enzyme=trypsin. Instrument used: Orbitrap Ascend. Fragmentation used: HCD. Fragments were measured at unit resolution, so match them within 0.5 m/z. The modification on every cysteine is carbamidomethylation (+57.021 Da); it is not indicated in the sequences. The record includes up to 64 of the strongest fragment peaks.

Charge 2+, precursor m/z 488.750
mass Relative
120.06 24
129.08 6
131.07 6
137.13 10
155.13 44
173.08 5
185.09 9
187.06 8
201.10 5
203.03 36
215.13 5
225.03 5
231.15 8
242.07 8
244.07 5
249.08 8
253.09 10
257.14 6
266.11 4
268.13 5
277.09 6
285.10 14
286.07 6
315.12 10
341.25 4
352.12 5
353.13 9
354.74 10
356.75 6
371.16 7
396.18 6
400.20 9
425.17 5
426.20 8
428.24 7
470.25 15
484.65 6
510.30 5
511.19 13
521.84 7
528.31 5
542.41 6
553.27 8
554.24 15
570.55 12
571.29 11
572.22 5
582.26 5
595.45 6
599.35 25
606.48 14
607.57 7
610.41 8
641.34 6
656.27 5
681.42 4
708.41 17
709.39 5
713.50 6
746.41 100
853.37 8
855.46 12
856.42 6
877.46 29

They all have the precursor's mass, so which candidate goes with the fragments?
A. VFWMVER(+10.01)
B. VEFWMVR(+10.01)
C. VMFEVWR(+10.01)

It's C: VMFEVWR(+10.01). b and y ions matched: 2 for A, 2 for B and 8 for C.

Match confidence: 99%
Fragment annotation:
y5	746.41
a2	203.03
y6	877.46
y4	599.35
Imm-F	120.06
y3	470.25
y2-H2O	353.13
y1	185.09
b2	231.15
y2	371.16
y4-NH3	582.26